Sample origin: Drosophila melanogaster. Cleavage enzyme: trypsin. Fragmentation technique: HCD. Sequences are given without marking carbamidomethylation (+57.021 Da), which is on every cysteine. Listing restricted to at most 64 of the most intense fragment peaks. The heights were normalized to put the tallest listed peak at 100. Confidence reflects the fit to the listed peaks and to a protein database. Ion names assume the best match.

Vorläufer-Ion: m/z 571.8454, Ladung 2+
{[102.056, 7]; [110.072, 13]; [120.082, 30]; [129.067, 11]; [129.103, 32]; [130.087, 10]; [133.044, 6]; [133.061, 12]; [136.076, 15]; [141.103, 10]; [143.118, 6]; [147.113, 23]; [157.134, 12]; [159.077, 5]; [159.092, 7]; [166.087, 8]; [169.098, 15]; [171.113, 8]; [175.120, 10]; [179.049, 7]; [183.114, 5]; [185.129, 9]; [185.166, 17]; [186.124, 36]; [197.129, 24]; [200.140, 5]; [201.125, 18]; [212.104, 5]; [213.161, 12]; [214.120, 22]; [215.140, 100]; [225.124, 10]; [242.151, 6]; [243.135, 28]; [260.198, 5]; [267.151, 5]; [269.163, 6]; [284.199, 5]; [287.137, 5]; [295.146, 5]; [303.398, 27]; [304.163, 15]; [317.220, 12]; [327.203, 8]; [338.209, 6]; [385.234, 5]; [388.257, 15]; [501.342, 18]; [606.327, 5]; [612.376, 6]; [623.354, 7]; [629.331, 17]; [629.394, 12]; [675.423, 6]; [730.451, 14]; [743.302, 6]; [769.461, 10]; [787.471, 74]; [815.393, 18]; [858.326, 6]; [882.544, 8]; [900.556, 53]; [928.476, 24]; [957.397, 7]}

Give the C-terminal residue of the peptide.
Lysine, written K.

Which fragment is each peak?
102.056 = a1 | 129.067 = internal AG | 129.103 = y1-H2O | 130.087 = y1-NH3 | 143.118 = internal LG-CO | 147.113 = y1 | 157.134 = internal LA-CO | 159.077 = internal GT | 171.113 = internal LG | 185.129 = internal LA | 215.140 = a2 | 225.124 = b2-H2O | 242.151 = internal QL | 243.135 = b2 | 260.198 = y2 | 284.199 = internal ILG | 287.137 = internal GTQ | 317.220 = y3 | 338.209 = b3-H2O | 385.234 = y8-H2O 2+ | 388.257 = y4 | 501.342 = y5 | 612.376 = y6-NH3 | 730.451 = y7 | 769.461 = y8-H2O | 787.471 = y8 | 882.544 = y9-H2O | 900.556 = y9

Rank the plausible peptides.
EILGTQLAGIK
P(correct): 99%

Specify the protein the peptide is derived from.
2-amino-3-ketobutyrate coenzyme A ligase, mitochondrial (Gcat, Q9VTN9), residues 28 to 38.